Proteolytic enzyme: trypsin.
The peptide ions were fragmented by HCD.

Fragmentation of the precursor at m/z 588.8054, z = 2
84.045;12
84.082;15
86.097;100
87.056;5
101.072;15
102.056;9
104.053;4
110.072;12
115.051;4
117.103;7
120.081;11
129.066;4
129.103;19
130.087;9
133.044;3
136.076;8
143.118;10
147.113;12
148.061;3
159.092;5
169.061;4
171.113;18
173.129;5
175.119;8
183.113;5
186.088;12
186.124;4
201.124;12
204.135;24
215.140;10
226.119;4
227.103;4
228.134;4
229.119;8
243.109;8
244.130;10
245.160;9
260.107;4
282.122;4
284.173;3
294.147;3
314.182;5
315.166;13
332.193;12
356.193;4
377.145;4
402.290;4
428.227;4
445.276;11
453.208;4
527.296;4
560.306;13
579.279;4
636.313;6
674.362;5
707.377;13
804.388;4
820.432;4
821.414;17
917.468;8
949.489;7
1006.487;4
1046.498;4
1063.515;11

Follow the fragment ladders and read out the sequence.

A neutral mass of 1175.596 Da follows from the precursor at m/z 588.8054 with charge 2+.

Stepping through the y ions from the C-terminus, beginning from water plus a proton (19.018):
y1 147.113: +128.095 = K
y2 204.135: +57.022 = G
y3 332.193: +128.058 = Q
y4 445.276: +113.083 = L/I
y5 560.306: +115.030 = D
y6 707.377: +147.071 = F
y7 821.414: +114.037 = N
y8 949.489: +128.075 = Q
y? 1063.515: +114.026 = perhaps N, or G + G
What remains between the final y ion and the whole peptide (MH+)? 113.09 = L/I

b ladder, starting at 1.007 for a proton, read from the N-terminus:
b2 171.113: +170.106 = perhaps A + V, or G + L/I (order unknown)
b3 228.134: +57.021 = G
b4 356.193: +128.059 = Q

From b 171.113, y 1063.515 and the neutral mass: 57.02 = G

We match the spectrum to LGGQNFDLQGK, calculated mass 1175.593 Da. The ladders do not distinguish L from I.

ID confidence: confident
Ions assigned: 84.045 is imm(Q-NH3), 84.082 is imm(K-NH3), 86.097 is imm(L/I), 87.056 is imm(N), 101.072 is imm(Q), 115.051 is internal-GG, 120.081 is imm(F), 129.103 is y1-H2O, 130.087 is y1-NH3, 143.118 is a2, 147.113 is y1, 171.113 is b2, 186.088 is internal-GQ, 186.124 is y2-H2O, 201.124 is internal-DL-CO, 204.135 is y2, 228.134 is b3, 229.119 is internal-DL, 243.109 is internal-QN, 314.182 is y3-H2O, 315.166 is y3-NH3, 332.193 is y3, 356.193 is b4, 377.145 is internal-NFD, 445.276 is y4, 453.208 is b5-NH3, 560.306 is y5, 707.377 is y6, 804.388 is y7-NH3, 821.414 is y7, 949.489 is y8, 1006.487 is y9, 1046.498 is y10-NH3, 1063.515 is y10